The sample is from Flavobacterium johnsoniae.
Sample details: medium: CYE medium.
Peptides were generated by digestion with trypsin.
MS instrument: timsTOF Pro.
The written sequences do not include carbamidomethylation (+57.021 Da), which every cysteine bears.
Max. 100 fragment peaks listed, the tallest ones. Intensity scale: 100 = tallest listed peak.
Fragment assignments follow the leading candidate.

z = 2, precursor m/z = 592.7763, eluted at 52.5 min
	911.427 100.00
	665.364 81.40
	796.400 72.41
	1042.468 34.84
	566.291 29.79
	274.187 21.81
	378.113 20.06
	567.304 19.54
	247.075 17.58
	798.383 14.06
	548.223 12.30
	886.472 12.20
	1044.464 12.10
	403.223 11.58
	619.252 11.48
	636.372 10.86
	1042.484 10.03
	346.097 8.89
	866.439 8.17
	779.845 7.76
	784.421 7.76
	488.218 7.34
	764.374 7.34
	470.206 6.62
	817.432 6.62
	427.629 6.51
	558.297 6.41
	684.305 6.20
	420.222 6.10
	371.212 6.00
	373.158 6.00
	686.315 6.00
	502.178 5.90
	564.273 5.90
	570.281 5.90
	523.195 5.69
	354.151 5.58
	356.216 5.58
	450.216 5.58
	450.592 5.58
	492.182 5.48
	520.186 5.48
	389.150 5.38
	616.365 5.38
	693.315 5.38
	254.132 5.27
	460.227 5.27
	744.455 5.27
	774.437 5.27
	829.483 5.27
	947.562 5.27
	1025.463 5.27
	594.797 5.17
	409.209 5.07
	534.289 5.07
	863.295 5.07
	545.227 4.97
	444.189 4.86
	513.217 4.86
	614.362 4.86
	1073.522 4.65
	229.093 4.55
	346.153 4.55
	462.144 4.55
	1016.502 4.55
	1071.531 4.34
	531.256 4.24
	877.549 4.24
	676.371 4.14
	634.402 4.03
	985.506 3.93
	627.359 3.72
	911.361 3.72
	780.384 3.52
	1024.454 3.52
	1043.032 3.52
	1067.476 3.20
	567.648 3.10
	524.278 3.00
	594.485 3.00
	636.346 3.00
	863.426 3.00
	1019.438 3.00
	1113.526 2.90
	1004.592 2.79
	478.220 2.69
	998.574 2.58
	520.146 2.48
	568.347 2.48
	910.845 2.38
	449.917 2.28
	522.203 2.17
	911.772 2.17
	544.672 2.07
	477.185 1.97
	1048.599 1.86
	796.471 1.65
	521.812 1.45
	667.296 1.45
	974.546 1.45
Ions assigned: {"y7": 911.427, "y5": 665.364, "y6": 796.400, "y8": 1042.468, "y4": 566.291, "y2": 274.187, "MDM internal": 378.113, "MD internal": 247.075, "y3": 403.223, "b6": 619.252, "b5-18": 502.178, "b5": 520.186, "b4": 389.150, "y8-17(2+)": 513.217, "b8": 911.361, "y8-18": 1024.454, "y9": 1113.526, "MDMV internal": 477.185}
Likeliest peptide: AAMDMVYEVR - almost certain, 99%
Chemical formula: C50H81N13O16S2 | Explained intensity: 50% | Cleavages seen: 8 of 9 | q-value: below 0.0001 | Protein: Putative K(+)-stimulated pyrophosphate-energized sodium pump (hppA, A0A1J7BW32) | Location: 558-567 | Species: Flavobacterium johnsoniae | Precursor neutral mass: 1183.538 Da | Order taken from the database: V9-R10